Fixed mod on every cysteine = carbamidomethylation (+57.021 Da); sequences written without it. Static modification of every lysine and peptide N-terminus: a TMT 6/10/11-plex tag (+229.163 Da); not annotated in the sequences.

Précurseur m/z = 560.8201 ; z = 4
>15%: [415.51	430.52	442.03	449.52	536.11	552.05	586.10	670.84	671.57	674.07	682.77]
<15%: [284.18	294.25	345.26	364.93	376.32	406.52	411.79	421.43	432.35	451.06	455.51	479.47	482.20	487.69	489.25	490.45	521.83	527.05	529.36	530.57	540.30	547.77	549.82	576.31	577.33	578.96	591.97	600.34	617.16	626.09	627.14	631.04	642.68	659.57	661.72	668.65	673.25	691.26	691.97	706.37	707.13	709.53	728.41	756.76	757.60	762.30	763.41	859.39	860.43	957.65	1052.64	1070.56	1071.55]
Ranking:
* SIVAQTAGIPTLPWSGSGLR: confident, 99%
Mods: only the fixed ones | Formula: C98[13C]4H167N26[15N]O29 | Theoretical neutral mass: 2239.2528 Da | Precursor error: -0.7 ppm | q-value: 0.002 | From protein: Acetyl-CoA carboxylase 1 (ACACA, Q13085) | Neutral mass: 2239.251 Da
Ion assignments: y3 = 345.26, b2 or y8++ = 430.52, y4 = 432.35, b8++ = 479.47, y5 = 489.25, b3 = 529.36, b9++ = 536.11, y6 = 576.31, y6 M+1 = 577.33, y11++ = 586.10, b4 = 600.34, b11-H2O++ = 626.09, y13++ = 670.84, b12-H2O++ = 682.77, y14++ = 706.37, b5 = 728.41, y7 = 762.30, y8 = 859.39, y8 M+1 = 860.43, b8 = 957.65, b9-H2O = 1052.64, b9 = 1070.56, b9 M+1 = 1071.55

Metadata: Taxonomy: Homo sapiens. Sample details: material: cells (streptavidin-enriched proximity-labeled proteins); genotype: doxycycline-inducible AT1R-APEX overexpression; extract: biotin-streptavidin enrichment; method: TMT multiplexed labeling, Orbitrap. Cleaved with trypsin. Tandem mass spectra were obtained by CID. Expect fragment mass errors of up to 0.5 m/z.